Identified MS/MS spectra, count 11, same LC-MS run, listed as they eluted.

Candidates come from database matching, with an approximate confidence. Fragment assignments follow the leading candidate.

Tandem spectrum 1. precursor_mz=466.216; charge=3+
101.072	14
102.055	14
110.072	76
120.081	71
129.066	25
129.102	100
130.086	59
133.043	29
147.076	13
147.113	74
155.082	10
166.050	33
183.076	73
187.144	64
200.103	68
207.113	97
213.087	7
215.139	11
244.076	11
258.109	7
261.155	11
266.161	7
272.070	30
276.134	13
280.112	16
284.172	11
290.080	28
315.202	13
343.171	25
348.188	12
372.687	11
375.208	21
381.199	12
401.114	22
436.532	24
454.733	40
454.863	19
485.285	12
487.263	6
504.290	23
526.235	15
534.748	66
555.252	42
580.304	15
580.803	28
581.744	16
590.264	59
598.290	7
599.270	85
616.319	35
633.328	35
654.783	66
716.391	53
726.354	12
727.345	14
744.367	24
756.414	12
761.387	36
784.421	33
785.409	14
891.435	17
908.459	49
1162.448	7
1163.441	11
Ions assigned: 147.11 (y1), 261.16 (y2), 348.19 (y3), 504.29 (y4), 633.33 (y5), 761.39 (y6), 381.20 (y6²⁺), 908.46 (y7), 454.73 (y7²⁺), 534.75 (y8²⁺), 599.27 (y9²⁺), 200.10 (b2), 129.10 (y1-H2O), 130.09 (y1-NH3), 487.26 (y4-NH3), 744.37 (y6-NH3), 372.69 (y6-NH3²⁺), 891.44 (y7-NH3), 526.24 (y8-NH3²⁺), 590.26 (y9-H2O²⁺), 654.78 (y10-NH3²⁺), 183.08 (b2-NH3), 258.11 (int. QE), 272.07 (int. EC[Carbamidomethyl]-H2O), 276.13 (int. FQ), 290.08 (int. EC[Carbamidomethyl]), 101.07 (imm(Q)), 102.06 (imm(E)), 120.08 (imm(F)), 133.04 (imm(C(cam)))
Top candidate: AQEC[Carbamidomethyl]FQERSNK
How sure: 0.99
Other contenders: none in contention

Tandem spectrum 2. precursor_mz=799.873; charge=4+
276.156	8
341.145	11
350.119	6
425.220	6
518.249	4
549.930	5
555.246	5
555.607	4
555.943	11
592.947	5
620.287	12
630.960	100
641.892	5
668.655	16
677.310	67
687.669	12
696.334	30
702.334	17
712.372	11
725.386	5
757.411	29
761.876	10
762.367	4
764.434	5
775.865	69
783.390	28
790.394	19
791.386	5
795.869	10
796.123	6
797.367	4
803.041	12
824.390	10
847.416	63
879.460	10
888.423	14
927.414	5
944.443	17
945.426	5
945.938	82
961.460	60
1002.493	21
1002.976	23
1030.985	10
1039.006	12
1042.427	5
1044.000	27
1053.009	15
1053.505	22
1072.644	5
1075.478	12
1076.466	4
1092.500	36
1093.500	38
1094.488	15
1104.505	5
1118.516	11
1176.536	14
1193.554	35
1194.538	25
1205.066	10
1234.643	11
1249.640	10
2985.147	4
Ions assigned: 276.16 (y2), 620.29 (y5), 677.31 (y6), 790.39 (y7), 847.42 (y8), 961.46 (y9), 1092.50 (y10), 1193.55 (y11), 712.37 (b6), 425.22 (b7²⁺), 775.87 (b13²⁺), 824.39 (b14²⁺), 549.93 (b14³⁺), 888.42 (b15²⁺), 945.94 (b16²⁺), 630.96 (b16³⁺), 668.66 (b17³⁺), 1053.01 (b18²⁺), 702.33 (b18³⁺), 1118.52 (b19²⁺), 803.04 (b21³⁺), 1075.48 (y10-NH3), 1044.00 (b18-H2O²⁺), 341.15 (int. PQD), 1053.51 (b18²⁺ iso1), 1093.50 (y10 iso1)
Top candidate: GRQLQEHAQRC[Carbamidomethyl]GEPQDLTMNGLGNTEEK
How sure: 0.90
Other contenders: none in contention

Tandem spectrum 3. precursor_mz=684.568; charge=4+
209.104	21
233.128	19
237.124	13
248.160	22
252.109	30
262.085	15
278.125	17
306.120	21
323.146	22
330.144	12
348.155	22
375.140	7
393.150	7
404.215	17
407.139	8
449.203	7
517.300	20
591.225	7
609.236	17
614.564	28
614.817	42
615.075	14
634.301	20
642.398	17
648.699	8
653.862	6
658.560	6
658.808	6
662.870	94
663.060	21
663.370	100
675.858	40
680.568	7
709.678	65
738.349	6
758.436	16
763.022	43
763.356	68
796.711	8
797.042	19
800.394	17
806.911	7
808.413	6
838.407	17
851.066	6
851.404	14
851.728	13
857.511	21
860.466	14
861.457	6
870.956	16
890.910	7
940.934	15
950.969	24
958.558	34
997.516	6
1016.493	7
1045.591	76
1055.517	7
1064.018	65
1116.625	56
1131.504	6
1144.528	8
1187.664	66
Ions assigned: 248.16 (y2), 860.47 (y7), 997.52 (y8), 806.91 (y13²⁺), 870.96 (y15²⁺), 950.97 (y16²⁺), 1064.02 (y18²⁺), 709.68 (y18³⁺), 763.02 (y19³⁺), 796.71 (y20³⁺), 851.07 (y21³⁺), 348.16 (b3), 449.20 (b4), 609.24 (b5), 1055.52 (y18-NH3²⁺), 330.14 (b3-H2O), 591.23 (b5-H2O), 763.36 (y19³⁺ iso1), 797.04 (y20³⁺ iso1), 851.40 (y21³⁺ iso1)
Top candidate: SPYTC[Carbamidomethyl]PEC[Carbamidomethyl]GAIC[Carbamidomethyl]RSVHFQTHVTK
How sure: 0.90
Other contenders: none in contention

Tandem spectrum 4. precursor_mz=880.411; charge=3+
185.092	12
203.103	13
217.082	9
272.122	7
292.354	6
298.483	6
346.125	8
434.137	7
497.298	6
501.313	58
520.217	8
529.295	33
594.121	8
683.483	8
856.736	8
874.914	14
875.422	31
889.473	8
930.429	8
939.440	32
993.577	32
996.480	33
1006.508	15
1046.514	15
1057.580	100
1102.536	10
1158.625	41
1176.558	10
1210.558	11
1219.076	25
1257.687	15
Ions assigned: 501.31 (y4), 1057.58 (y9), 529.30 (y9²⁺), 1158.63 (y10), 1257.69 (y11), 874.91 (y15²⁺), 939.44 (y16²⁺), 1046.51 (y18²⁺), 1219.08 (y21²⁺), 203.10 (b2), 993.58 (y9-CH4SO), 497.30 (y9-CH4SO²⁺), 930.43 (y16-H2O²⁺), 1210.56 (y21-NH3²⁺), 185.09 (b2-H2O), 272.12 (b3-H2O), 217.08 (int. SE), 346.13 (int. SEE)
Top candidate: TTSEETLEDC[Carbamidomethyl]SEVTPAM[Oxidation]QIPRTK
How sure: 0.90
Other contenders: none in contention

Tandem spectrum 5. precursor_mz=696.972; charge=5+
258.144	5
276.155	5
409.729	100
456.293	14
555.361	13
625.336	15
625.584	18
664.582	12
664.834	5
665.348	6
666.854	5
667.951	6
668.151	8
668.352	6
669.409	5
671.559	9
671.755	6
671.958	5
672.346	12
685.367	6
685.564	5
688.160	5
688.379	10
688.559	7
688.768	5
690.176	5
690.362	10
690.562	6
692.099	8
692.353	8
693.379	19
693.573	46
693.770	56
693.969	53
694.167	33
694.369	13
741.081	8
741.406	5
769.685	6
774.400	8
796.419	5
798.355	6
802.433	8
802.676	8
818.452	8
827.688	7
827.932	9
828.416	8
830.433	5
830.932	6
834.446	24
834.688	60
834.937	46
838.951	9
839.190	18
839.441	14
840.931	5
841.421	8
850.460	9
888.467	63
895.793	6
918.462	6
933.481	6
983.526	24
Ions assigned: 276.16 (y2), 818.45 (y6), 409.73 (y6²⁺), 933.48 (y7), 456.29 (b4), 555.36 (b5), 669.41 (b6), 983.53 (b9), 741.08 (b20³⁺), 888.47 (b24³⁺), 258.14 (y2-H2O), 693.57 (precursor-NH3⁵⁺), 693.77 (precursor-NH3⁵⁺ iso1), 693.97 (precursor-NH3⁵⁺ iso2), 694.17 (precursor-NH3⁵⁺ iso3)
Top candidate: RSVLVNQADLQSARPRAETKPTEDLRSWEK
How sure: 0.90
Other contenders: none in contention

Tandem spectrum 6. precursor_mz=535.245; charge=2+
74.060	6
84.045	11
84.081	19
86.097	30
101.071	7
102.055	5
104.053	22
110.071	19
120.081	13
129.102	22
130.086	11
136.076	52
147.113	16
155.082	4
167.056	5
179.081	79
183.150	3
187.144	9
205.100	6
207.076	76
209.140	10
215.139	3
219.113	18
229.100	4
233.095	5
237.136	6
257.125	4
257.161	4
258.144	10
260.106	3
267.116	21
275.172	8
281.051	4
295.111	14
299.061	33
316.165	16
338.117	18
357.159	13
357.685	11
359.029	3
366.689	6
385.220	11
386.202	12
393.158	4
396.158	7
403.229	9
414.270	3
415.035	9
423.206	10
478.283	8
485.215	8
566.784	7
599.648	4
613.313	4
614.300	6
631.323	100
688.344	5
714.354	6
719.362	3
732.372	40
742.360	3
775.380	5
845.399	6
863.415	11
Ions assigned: 147.11 (y1), 275.17 (y2), 403.23 (y3), 631.32 (y5), 316.17 (y5²⁺), 732.37 (y6), 366.69 (y6²⁺), 863.42 (y7), 207.08 (b1), 338.12 (b2), 129.10 (y1-H2O), 130.09 (y1-NH3), 257.16 (y2-H2O), 258.14 (y2-NH3), 385.22 (y3-H2O), 386.20 (y3-NH3), 614.30 (y5-NH3), 714.35 (y6-H2O), 357.69 (y6-H2O²⁺), 845.40 (y7-H2O), 423.21 (y7-H2O²⁺), 179.08 (a1), 205.10 (int. MT-CO), 229.10 (int. PM), 233.10 (int. MT), 257.13 (int. QQ), 260.11 (int. MQ), 357.16 (int. PMQ), 485.22 (int. PMQQ), 74.06 (imm(T)), 84.05 (imm(Q-NH3)), 84.08 (imm(K-NH3)), 101.07 (imm(Q)), 104.05 (imm(M)), 136.08 (imm(Y))
Top candidate: [Carbamyl]-YMTPMQQK
How sure: 0.99
Other contenders: none in contention

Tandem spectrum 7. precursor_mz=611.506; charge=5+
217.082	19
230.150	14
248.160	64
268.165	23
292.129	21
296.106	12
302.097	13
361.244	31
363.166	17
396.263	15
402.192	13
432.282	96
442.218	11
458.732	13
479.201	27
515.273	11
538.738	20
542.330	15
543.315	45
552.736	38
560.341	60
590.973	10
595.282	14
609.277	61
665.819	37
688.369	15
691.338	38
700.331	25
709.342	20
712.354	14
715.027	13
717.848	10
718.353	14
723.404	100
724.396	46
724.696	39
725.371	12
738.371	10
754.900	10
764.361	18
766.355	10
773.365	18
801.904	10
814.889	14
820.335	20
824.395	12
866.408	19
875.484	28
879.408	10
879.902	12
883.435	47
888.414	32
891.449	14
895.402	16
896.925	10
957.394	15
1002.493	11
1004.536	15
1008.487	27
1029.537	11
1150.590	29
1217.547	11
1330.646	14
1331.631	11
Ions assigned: 248.16 (y2), 361.24 (y3), 432.28 (y4), 560.34 (y5), 723.40 (y6), 883.44 (y7), 442.22 (y7²⁺), 1150.59 (y10), 302.10 (b3), 820.34 (b7), 957.39 (b8), 479.20 (b8²⁺), 552.74 (b9²⁺), 1217.55 (b10), 609.28 (b10²⁺), 665.82 (b11²⁺), 709.34 (b12²⁺), 773.37 (b13²⁺), 888.41 (b15²⁺), 691.34 (b18³⁺), 230.15 (y2-H2O), 542.33 (y5-H2O), 543.32 (y5-NH3), 866.41 (y7-NH3), 700.33 (b12-H2O²⁺), 764.36 (b13-H2O²⁺), 814.89 (b14-H2O²⁺), 879.41 (b15-H2O²⁺), 879.90 (b15-NH3²⁺), 268.17 (int. PAV), 292.13 (int. YQ), 363.17 (int. YQA), 396.26 (int. KPAV)
Top candidate: DADPHFHHFLLSQTEKPAVC[Carbamidomethyl]YQAITK
How sure: 0.99
Other contenders: none in contention

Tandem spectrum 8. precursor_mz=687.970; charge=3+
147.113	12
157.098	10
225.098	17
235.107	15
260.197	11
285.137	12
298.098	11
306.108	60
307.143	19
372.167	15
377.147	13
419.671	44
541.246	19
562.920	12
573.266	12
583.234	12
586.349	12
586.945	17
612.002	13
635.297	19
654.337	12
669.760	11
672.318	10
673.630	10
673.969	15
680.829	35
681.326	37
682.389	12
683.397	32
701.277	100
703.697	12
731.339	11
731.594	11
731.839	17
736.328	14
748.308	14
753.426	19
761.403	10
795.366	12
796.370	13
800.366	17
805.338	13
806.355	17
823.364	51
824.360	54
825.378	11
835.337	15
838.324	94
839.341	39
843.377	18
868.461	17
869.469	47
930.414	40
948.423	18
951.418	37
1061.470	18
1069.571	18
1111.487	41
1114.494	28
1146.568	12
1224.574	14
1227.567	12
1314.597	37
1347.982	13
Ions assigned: 147.11 (y1), 307.14 (y2), 541.25 (y4), 701.28 (y5), 419.67 (y6²⁺), 951.42 (y7), 1114.49 (y8), 1227.57 (y9), 1314.60 (y10), 731.34 (y11²⁺), 843.38 (y13²⁺), 635.30 (y15³⁺), 306.11 (b2), 377.15 (b3), 748.31 (b6), 835.34 (b7), 948.42 (b8), 1111.49 (b9), 1224.57 (b10), 681.33 (b11²⁺), 583.23 (b5-H2O), 930.41 (b8-H2O), 672.32 (b11-H2O²⁺), 225.10 (int. SH), 235.11 (int. FS), 285.14 (int. HF), 298.10 (int. HC[Carbamidomethyl]), 372.17 (int. SHF), 731.84 (y11²⁺ iso1)
Top candidate: [Carbamyl]-DFASHFSIYIHC[Carbamidomethyl]SFC[Carbamidomethyl]K
How sure: 0.99
Other contenders: none in contention

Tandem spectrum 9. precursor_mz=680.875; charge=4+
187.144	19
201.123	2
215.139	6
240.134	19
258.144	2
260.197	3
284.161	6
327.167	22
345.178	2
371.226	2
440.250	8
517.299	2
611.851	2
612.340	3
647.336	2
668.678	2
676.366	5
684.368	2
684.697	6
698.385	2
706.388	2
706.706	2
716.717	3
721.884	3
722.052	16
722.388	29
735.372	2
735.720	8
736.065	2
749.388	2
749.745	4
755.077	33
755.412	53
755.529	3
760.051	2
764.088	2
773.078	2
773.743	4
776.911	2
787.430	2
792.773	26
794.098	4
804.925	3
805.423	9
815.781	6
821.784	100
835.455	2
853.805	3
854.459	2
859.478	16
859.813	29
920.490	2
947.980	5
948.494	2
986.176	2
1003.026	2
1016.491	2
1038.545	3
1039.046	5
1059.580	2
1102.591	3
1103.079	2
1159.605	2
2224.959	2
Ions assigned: 260.20 (y2), 517.30 (y4), 611.85 (y10²⁺), 676.37 (y11²⁺), 804.93 (y14²⁺), 947.98 (y17²⁺), 722.05 (y19³⁺), 755.08 (y20³⁺), 792.77 (y21³⁺), 821.78 (y22³⁺), 859.48 (y23³⁺), 258.14 (b2), 345.18 (b3), 1102.59 (b20²⁺), 371.23 (y3-NH3), 240.13 (b2-H2O), 327.17 (b3-H2O), 440.25 (b4-H2O), 612.34 (b12-NH3²⁺), 201.12 (int. IS), 722.39 (y19³⁺ iso1), 755.41 (y20³⁺ iso1), 859.81 (y23³⁺ iso1)
Top candidate: [Carbamyl]-TISLVIRGTQGAEEVLRAHEEQLK
How sure: 0.99
Other contenders: none in contention

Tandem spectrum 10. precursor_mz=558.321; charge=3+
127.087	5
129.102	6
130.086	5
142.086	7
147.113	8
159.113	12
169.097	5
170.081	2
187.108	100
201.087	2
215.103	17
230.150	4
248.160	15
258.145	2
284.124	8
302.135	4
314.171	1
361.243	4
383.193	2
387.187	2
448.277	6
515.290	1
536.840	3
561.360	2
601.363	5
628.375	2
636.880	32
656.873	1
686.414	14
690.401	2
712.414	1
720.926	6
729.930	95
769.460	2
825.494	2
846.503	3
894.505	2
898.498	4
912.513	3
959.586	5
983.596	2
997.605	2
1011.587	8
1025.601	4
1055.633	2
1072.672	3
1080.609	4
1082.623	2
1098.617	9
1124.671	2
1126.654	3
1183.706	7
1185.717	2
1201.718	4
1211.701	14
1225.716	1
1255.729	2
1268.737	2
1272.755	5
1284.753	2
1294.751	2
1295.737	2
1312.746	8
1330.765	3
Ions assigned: 147.11 (y1), 248.16 (y2), 361.24 (y3), 448.28 (y4), 561.36 (y5), 690.40 (y6), 846.50 (y7), 959.59 (y8), 1072.67 (y9), 536.84 (y9²⁺), 1201.72 (y10), 601.36 (y10²⁺), 1272.76 (y11), 636.88 (y11²⁺), 686.41 (y12²⁺), 729.93 (y13²⁺), 215.10 (b2), 302.14 (b3), 129.10 (y1-H2O), 130.09 (y1-NH3), 230.15 (y2-H2O), 1183.71 (y10-H2O), 1255.73 (y11-NH3), 720.93 (y13-H2O²⁺), 284.12 (b3-H2O), 383.19 (b4-H2O), 187.11 (a2), 201.09 (int. AE), 258.15 (int. SVA), 314.17 (int. AEL), 387.19 (int. SVAE)
Top candidate: DVSVAELLRELSLTK
How sure: 0.99
Other contenders: none in contention

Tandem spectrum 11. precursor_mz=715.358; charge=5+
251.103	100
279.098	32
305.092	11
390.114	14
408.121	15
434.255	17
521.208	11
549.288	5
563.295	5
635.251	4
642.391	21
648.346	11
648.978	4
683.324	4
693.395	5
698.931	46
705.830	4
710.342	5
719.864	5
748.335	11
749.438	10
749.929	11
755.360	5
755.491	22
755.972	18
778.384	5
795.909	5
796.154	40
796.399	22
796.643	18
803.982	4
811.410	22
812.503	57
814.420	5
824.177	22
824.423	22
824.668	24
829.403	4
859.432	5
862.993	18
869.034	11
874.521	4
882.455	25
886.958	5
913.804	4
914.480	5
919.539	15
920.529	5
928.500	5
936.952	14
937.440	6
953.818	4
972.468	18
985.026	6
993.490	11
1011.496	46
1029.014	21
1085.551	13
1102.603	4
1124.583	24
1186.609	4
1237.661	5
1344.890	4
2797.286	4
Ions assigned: 434.26 (y3), 549.29 (y4), 648.35 (y5), 811.41 (y6), 882.46 (y7), 1011.50 (y8), 1124.58 (y9), 1237.66 (y10), 279.10 (b2), 755.36 (b20³⁺), 993.49 (y8-H2O), 251.10 (a2)
Top candidate: DYIAYAHSTIMPRLSEEASQALIEAYVDMRK selected as M+1
How sure: 0.90
Other contenders: none in contention

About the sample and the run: Sample origin: Homo sapiens. Peptides were produced with trypsin as the protease. Fragmentation mode: HCD.